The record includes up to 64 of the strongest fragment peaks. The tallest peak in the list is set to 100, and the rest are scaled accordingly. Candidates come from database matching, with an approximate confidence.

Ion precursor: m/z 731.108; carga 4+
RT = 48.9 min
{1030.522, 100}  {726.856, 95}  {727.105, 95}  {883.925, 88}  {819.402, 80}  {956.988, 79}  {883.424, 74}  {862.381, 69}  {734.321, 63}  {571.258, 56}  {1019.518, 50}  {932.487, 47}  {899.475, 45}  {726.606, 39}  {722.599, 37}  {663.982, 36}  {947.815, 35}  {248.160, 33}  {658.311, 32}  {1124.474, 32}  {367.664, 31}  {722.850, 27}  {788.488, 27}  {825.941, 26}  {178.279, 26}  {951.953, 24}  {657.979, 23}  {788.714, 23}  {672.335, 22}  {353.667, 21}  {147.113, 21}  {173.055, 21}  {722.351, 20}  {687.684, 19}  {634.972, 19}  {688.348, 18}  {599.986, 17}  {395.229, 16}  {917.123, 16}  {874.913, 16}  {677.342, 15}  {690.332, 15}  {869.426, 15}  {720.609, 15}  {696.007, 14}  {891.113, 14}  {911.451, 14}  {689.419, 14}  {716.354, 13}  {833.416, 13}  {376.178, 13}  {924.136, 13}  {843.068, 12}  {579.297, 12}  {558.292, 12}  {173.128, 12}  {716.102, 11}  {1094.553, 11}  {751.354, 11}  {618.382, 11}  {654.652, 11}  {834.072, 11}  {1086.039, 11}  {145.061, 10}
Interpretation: [Carbamyl]-EQRNYQFDFLRPQHSLFNYFTK, 80%
Ion assignments: 147.113 (y1), 248.160 (y2), 395.229 (y3), 558.292 (y4), 672.335 (y5), 819.402 (y6), 932.487 (y7), 1019.518 (y8), 825.941 (y13^2), 899.475 (y14^2), 599.986 (y14^3), 956.988 (y15^2), 1030.522 (y16^2), 1094.553 (y17^2), 917.123 (y21^3), 173.055 (b1), 571.258 (b4), 734.321 (b5), 367.664 (b5^2), 862.381 (b6), 1124.474 (b8), 883.424 (b13^2), 951.953 (b14^2), 634.972 (b14^3), 663.982 (b15^3), 788.714 (b18^3), 843.068 (b19^3), 1086.039 (y17-NH3^2), 874.913 (b13-NH3^2), 145.061 (a1), 726.606 (precursor-H2O^4), 726.856 (precursor-NH3^4), 727.105 (precursor-NH3^4+i), 883.925 (b13^2+i)

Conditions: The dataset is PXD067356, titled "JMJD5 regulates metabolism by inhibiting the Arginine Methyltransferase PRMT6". The study's record names Homo sapiens and Mus musculus. Sample details: genotype: JMJD5 wild type. Digestion protease: trypsin. Fragmentation was carried out by HCD, with Orbitrap Fusion Lumos as the instrument.